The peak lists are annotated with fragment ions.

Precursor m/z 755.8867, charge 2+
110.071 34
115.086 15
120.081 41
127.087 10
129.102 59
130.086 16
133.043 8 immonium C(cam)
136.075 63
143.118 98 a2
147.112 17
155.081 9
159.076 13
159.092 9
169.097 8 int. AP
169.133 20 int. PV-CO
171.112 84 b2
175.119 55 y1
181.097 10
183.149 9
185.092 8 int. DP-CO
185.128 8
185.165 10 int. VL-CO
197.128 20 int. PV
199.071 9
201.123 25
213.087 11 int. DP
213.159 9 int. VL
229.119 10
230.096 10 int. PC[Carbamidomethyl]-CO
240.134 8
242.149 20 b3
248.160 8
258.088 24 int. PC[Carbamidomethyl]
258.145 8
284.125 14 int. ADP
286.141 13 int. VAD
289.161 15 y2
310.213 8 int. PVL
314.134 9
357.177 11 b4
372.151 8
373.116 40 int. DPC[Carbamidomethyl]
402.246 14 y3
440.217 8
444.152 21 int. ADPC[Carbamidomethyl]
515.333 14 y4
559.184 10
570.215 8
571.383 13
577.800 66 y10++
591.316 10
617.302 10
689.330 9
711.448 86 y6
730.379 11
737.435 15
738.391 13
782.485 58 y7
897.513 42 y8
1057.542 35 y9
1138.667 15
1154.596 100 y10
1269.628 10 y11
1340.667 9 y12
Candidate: AVADPC[Carbamidomethyl]DAPVLLNR (confidence 99%)
Formula: C64H107N19O21S | Precursor error: -1.4 ppm | Bond coverage: 11 of 13 | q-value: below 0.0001 | Protein: homogentisate 1,2-dioxygenase (PTTT1_LOCUS20706, A0A8J9S4D7) | Protein's organism: Phaeodactylum tricornutum

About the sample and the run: The sample derives from Phaeodactylum tricornutum. Sample details: material: cells. Proteolytic enzyme: trypsin. The measurements were made on Q Exactive Plus.